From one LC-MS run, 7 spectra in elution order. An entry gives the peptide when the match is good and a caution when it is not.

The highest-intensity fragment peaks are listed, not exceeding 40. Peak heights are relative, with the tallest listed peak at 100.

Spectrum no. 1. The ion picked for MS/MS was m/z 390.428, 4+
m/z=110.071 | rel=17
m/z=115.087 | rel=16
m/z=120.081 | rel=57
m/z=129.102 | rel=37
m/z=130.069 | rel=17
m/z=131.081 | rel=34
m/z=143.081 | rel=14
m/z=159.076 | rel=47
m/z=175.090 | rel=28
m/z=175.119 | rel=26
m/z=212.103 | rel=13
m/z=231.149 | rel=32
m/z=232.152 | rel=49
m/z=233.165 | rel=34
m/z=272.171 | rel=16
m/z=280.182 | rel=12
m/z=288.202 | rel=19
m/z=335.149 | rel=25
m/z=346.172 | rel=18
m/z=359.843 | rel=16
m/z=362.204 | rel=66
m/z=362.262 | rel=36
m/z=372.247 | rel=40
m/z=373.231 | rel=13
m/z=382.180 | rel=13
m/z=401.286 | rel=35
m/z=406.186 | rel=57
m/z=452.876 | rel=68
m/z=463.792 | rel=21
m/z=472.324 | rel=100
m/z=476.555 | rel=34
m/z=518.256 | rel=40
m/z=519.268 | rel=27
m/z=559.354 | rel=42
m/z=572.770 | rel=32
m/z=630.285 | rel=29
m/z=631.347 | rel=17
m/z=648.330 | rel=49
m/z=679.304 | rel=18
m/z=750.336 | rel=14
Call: MAPDHEKAC[+57.0215]IAC[+57.0215]R
Confidence: confident, 99%
Chemical formula: C62H103N21O20S3; Calculated monoisotopic mass: 1557.6850 Da; Bonds covered: 10 of 12; Neutral mass: 1557.683 Da
Assigned peaks: 452.88: y11 3+, 406.19: y3, 476.56: y12 3+, 572.77: y9 2+, 630.29: y10 2+, 175.09: a2, 519.27: y4, 175.12: y1, 335.15: y2, 679.30: y5, 110.07: immonium H, 750.34: y6, 382.18: y9 3+

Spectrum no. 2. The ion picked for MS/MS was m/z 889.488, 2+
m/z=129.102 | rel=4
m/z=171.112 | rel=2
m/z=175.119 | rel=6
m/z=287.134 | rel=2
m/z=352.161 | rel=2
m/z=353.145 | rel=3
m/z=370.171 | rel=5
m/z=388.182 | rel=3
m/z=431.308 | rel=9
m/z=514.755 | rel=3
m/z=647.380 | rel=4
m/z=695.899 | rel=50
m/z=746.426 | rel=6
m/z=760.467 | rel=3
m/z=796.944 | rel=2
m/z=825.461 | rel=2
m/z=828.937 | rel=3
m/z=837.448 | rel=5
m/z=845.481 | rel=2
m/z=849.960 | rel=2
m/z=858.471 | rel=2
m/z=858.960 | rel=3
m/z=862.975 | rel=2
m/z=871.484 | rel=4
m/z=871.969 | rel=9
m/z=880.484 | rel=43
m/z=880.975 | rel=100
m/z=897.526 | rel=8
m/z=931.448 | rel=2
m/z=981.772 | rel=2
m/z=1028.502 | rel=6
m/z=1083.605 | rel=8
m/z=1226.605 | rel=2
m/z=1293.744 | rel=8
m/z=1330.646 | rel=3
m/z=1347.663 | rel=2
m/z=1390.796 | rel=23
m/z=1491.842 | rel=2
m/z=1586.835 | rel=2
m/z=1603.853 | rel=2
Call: QGTTPPIWHLTDKKR
Confidence: confident, 99%
Chemical formula: C80H128N24O22; Calculated monoisotopic mass: 1776.9635 Da; Bonds covered: 11 of 14; Neutral mass: 1776.961 Da
Assigned peaks: 880.98: parent-NH3 2+, 695.90: y11 2+, 880.48: parent-H2O 2+, 1390.80: y11, 431.31: y3, 1083.61: y8, 1293.74: y10, 897.53: y7, 175.12: y1, 746.43: y12 2+, 370.17: b4-H2O, 647.38: y5, 760.47: y6, 1330.65: b12-NH3, 388.18: b4, 1491.84: y12, 825.46: y14 2+, 1347.66: b12, 1586.84: b14-NH3, 796.94: y13 2+, 287.13: b3, 1603.85: b14

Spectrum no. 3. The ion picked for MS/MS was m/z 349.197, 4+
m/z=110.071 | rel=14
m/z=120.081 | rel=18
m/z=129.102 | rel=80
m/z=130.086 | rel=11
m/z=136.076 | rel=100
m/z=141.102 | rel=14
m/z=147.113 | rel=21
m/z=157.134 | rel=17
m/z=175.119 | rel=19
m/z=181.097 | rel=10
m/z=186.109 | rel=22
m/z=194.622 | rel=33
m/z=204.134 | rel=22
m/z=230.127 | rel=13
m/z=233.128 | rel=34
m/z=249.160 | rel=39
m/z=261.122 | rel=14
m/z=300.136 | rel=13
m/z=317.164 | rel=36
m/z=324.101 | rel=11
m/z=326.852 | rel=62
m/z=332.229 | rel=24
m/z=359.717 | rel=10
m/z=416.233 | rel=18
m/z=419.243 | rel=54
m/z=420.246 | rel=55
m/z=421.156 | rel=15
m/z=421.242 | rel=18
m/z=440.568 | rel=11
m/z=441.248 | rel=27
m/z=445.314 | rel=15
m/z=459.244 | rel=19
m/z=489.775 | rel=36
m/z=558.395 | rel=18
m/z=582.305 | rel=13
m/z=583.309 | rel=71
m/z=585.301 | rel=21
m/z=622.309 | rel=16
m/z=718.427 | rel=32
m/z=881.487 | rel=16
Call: KMGVPYC[+57.0215]IIKGK
Confidence: confident, 99%
Chemical formula: C63H108N16O15S2; Calculated monoisotopic mass: 1392.7621 Da; Bonds covered: 9 of 11; Neutral mass: 1392.759 Da
Assigned peaks: 136.08: immonium Y, 129.10: y1-H2O, 326.85: y8 3+, 489.78: y8 2+, 317.16: b3, 233.13: int PY-CO, 718.43: y6, 441.25: y7 2+, 332.23: y3, 204.13: y2, 147.11: y1, 558.40: y5, 416.23: b4, 881.49: y7, 445.31: y4, 421.16: int PYC[+57.0215], 261.12: int PY, 300.14: b3-NH3, 324.10: int YC[+57.0215], 130.09: y1-NH3, 359.72: y6 2+

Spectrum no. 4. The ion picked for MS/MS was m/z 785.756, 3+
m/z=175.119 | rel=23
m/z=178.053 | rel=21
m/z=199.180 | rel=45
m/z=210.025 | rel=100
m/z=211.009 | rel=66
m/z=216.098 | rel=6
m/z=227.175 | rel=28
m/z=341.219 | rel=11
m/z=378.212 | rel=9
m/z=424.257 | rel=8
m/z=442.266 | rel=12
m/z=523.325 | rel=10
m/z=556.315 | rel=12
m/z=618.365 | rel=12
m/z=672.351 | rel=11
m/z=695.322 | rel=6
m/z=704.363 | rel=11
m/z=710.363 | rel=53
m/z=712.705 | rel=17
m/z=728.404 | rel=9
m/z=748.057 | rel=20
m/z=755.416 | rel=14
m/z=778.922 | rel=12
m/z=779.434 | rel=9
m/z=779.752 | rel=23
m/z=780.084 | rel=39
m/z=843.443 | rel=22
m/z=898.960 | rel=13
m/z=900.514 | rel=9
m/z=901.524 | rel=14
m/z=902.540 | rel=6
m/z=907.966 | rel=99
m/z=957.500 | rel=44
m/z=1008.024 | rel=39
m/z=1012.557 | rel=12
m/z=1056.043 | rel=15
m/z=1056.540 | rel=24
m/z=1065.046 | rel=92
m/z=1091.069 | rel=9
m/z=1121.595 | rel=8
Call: LLNTVEETTKDVSGLHSKLDR
Confidence: confident, 99%
Chemical formula: C100H171N29O36; Calculated monoisotopic mass: 2354.2442 Da; Bonds covered: 12 of 20; Neutral mass: 2354.246 Da
Assigned peaks: 907.97: y16 2+, 1065.05: y19 2+, 710.36: y19 3+, 199.18: a2, 957.50: y17 2+, 1008.02: y18 2+, 780.08: parent-NH3 3+, 227.18: b2, 1056.54: y19-NH3 2+, 779.75: parent-H2O 3+, 175.12: y1, 843.44: y15 2+, 748.06: y20 3+, 1056.04: y19-H2O 2+, 755.42: y6, 898.96: y16-H2O 2+, 778.92: y14 2+, 556.32: y10 2+, 442.27: b4, 1012.56: y9, 341.22: b3, 672.35: b12 2+, 523.33: b5-H2O, 378.21: y6 2+, 1091.07: b20 2+, 728.40: y13 2+, 424.26: b4-H2O, 1121.60: y20 2+, 216.10: int NT

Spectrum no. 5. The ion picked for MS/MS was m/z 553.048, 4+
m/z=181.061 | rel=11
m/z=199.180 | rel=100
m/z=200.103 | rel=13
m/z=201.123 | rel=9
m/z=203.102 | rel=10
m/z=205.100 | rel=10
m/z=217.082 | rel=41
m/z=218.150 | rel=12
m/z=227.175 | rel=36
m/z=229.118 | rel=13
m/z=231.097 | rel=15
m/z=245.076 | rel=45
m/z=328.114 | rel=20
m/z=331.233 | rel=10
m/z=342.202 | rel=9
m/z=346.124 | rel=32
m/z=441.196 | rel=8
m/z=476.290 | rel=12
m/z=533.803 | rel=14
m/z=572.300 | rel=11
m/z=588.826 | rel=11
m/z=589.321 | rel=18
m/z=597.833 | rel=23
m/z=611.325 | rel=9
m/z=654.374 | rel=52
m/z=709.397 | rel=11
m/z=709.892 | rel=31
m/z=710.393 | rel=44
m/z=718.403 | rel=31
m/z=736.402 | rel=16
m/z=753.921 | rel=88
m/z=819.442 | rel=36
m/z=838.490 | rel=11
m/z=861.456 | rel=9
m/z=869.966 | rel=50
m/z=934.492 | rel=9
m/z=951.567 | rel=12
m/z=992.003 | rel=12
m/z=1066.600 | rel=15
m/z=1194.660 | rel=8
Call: IIDETMAQLQDLKNQHLAK
Confidence: confident, 99%
Chemical formula: C95H161N27O31S; Calculated monoisotopic mass: 2208.1573 Da; Bonds covered: 14 of 18; Neutral mass: 2208.163 Da
Assigned peaks: 199.18: a2, 753.92: y13 2+, 654.37: y11 2+, 869.97: y15 2+, 245.08: int DE, 710.39: y6, 217.08: int DE-CO, 227.18: b2, 819.44: y14 2+, 346.12: int DET, 709.89: y12-NH3 2+, 718.40: y12 2+, 597.83: y10 2+, 328.11: int DET-H2O, 589.32: y10-NH3 2+, 231.10: int ET, 1066.60: y9, 533.80: y9 2+, 229.12: int ID, 200.10: int AQ, 476.29: y8 2+, 951.57: y8, 992.00: y17 2+, 218.15: y2, 588.83: y10-H2O 2+, 838.49: y7, 709.40: y12-H2O 2+, 331.23: y3, 203.10: int ET-CO, 934.49: y16 2+, 201.12: y2-NH3, 861.46: y15-NH3 2+, 342.20: b3, 1194.66: y10

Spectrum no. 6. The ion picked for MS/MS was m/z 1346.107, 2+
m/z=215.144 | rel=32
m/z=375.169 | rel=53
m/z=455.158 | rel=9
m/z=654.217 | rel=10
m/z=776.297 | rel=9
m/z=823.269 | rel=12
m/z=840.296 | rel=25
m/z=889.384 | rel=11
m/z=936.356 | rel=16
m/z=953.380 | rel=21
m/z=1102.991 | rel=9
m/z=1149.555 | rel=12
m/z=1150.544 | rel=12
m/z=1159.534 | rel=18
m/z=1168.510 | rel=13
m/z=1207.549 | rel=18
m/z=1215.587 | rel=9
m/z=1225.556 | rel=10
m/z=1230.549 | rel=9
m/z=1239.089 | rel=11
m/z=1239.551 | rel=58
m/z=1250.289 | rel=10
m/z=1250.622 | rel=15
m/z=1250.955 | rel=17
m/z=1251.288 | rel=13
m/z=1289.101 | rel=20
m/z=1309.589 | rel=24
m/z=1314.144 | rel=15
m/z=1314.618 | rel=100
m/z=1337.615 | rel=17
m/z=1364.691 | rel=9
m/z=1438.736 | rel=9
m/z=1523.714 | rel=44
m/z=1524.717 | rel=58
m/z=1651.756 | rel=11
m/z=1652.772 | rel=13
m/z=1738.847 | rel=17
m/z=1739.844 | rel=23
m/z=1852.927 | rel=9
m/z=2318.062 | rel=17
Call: DM[+15.9949]GYGNWISKPQEEKNFYLC[+57.0215]PV
Confidence: tentative, 60%
Could also be: other [tentative, 40%]
Neutral mass: 2690.199 Da
Assigned peaks: 1524.72: y12 iso1, 375.17: y3, 1523.71: y12, 840.30: b7, 1739.84: y14 iso1, 953.38: b8, 1738.85: y14, 936.36: b8-NH3, 1168.51: b10, 823.27: b7-NH3, 889.38: b8-CH4SO, 654.22: b6, 776.30: b7-CH4SO

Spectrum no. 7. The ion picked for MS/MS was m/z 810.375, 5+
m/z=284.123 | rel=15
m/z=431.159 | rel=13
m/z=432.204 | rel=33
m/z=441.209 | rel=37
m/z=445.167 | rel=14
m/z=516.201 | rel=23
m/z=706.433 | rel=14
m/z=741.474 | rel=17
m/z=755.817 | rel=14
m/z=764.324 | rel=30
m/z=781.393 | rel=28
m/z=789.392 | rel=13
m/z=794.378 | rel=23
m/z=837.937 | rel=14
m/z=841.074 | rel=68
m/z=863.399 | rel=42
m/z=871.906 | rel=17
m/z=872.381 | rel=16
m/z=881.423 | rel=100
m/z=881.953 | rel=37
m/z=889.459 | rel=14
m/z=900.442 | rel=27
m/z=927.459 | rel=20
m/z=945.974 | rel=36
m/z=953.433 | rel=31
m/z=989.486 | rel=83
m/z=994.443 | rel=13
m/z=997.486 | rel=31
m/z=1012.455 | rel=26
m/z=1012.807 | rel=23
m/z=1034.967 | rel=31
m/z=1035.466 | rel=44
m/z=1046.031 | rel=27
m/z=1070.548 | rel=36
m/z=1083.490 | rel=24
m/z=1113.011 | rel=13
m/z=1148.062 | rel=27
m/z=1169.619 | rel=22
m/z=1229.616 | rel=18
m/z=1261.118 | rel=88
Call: ALHGEATNSMASDNQPEGM[+15.9949]ISESLDNLESMMPNKVRK
Confidence: fairly confident, 85%
Could also be: other [doubtful, 15%]
Chemical formula: C164H271N49O62S4; Calculated monoisotopic mass: 4046.8442 Da; Bonds covered: 12 of 36; Neutral mass: 4046.839 Da
Assigned peaks: 1261.12: y22 2+, 989.49: y17 2+, 841.07: y22 3+, 863.40: b9-H2O, 441.21: b9 2+, 945.97: y16 2+, 432.20: b9-H2O 2+, 764.32: b15 2+, 781.39: y13 2+, 1046.03: y18 2+, 1148.06: y20 2+, 1012.46: b10, 1083.49: b11, 794.38: b8, 1012.81: y27 3+, 741.47: y6, 284.12: int PEG, 445.17: int SDNQ, 837.94: y14 2+, 755.82: b15-NH3 2+, 994.44: b10-H2O, 431.16: int PEGM[+15.9949]

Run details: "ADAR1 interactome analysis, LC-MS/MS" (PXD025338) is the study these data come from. Sample organism: Homo sapiens. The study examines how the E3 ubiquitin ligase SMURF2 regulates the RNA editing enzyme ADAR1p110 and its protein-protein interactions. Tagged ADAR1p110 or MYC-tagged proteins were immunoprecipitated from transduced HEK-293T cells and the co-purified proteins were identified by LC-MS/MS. Experimental condition: strain: HEK-293T; material: cells. Proteolytic enzyme: trypsin. The spectra come from Q Exactive, and fragmentation was by HCD.